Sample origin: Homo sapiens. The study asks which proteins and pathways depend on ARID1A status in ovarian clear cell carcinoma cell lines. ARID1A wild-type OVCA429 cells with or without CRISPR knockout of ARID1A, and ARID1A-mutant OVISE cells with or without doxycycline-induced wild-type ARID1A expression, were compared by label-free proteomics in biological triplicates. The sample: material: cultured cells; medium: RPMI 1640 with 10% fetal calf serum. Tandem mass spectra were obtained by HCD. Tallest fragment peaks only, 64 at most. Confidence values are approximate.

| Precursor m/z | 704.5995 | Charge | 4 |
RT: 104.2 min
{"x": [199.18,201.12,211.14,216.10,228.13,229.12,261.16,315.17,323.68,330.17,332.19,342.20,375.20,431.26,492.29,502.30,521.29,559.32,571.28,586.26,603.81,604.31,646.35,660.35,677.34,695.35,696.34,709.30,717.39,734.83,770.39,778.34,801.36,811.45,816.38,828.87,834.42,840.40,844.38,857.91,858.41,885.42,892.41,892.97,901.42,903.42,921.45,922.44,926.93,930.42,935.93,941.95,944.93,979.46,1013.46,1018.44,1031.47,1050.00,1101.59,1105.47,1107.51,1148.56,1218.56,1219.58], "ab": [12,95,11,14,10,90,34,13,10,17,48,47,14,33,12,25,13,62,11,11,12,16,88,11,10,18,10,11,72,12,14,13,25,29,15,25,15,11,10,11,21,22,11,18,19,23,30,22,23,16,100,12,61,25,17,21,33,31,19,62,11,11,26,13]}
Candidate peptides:
#1 AIIGHYDC(cam)TYGGGVHLSSPLASGAVANK, high
Matched intensity: 55%
Protein: Cytochrome b-c1 complex subunit 1, mitochondrial (UQCRC1, P31930)
Residues: 309-336
Organism: Homo sapiens
Observed mass: 2814.369 Da
Marked peaks:
- y2, 261.16
- y3, 332.19
- y4, 431.26
- y5, 502.30
- y6, 559.32
- y7, 646.35
- y7^2, 323.68
- y8, 717.39
- y12, 1101.59
- y19^2, 892.97
- b5, 492.29
- b7, 770.39
- b8, 930.42
- b9, 1031.47
- b15^2, 801.36
- b16^2, 857.91
- b17^2, 901.42
- b18^2, 944.93
- b20^2, 1050.00
- y3-NH3, 315.17
- b9-H2O, 1013.46
- b18-H2O^2, 935.93
- int. LS, 201.12
- int. PL, 211.14
- int. ASG, 216.10
- int. GAV, 228.13
- b16^2 iso1, 858.41